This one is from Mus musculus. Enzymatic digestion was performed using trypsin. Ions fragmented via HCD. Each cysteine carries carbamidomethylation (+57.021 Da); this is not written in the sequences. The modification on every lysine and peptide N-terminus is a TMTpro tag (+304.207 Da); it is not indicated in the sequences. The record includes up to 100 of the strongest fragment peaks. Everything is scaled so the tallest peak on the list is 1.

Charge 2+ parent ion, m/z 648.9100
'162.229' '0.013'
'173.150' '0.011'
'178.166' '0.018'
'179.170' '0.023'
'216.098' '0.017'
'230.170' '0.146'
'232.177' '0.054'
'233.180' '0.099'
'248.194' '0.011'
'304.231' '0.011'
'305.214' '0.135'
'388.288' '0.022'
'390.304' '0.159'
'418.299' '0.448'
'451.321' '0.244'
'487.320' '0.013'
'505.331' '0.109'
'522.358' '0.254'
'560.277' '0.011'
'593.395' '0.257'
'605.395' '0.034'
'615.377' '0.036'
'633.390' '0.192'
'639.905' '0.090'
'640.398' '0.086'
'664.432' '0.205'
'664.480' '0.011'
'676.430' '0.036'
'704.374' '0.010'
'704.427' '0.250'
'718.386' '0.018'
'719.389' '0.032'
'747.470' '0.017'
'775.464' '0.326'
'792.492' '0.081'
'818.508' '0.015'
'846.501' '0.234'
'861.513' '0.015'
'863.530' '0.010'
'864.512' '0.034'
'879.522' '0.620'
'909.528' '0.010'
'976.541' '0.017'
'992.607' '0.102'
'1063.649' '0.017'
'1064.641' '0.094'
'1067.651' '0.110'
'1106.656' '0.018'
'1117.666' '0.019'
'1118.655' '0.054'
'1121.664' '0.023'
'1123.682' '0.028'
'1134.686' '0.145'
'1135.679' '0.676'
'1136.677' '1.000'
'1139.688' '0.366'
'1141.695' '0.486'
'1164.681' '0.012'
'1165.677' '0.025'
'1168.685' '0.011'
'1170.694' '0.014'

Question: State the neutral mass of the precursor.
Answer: The expression (m/z − 1.00728) × 2 evaluates to 1295.805 Da.

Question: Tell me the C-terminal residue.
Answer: K, lysine.

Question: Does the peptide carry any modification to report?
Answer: Negative.

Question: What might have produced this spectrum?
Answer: ISQAAAK
Match probability: 99%
Also possible: -

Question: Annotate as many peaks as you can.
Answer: y(1) at 451.321, y(2) at 522.358, y(3) at 593.395, y(4) at 664.432, y(5) at 792.492, y(6) at 879.522, b(1) at 418.299, b(2) at 505.331, b(3) at 633.390, b(4) at 704.427, b(5) at 775.464, b(6) at 846.501, y(6)-H2O at 861.513, b(2)-H2O at 487.320, b(3)-H2O at 615.377, a(1) at 390.304, a(3) at 605.395, a(4) at 676.430, a(5) at 747.470, a(6) at 818.508, prec-H2O^2 at 639.905, prec-NH3^2 at 640.398, SQ internal at 216.098, whole tag at 305.214

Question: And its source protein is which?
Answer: 4-aminobutyrate aminotransferase, mitochondrial (Abat, P61922), residues 28 to 34.

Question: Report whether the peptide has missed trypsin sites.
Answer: No.

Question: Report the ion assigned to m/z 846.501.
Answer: That peak, m/z 846.501, is b(6): the first 6 residues (ISQAAA), charge 1+.

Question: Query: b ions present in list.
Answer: b1, b2, b3, b4, b5 and b6.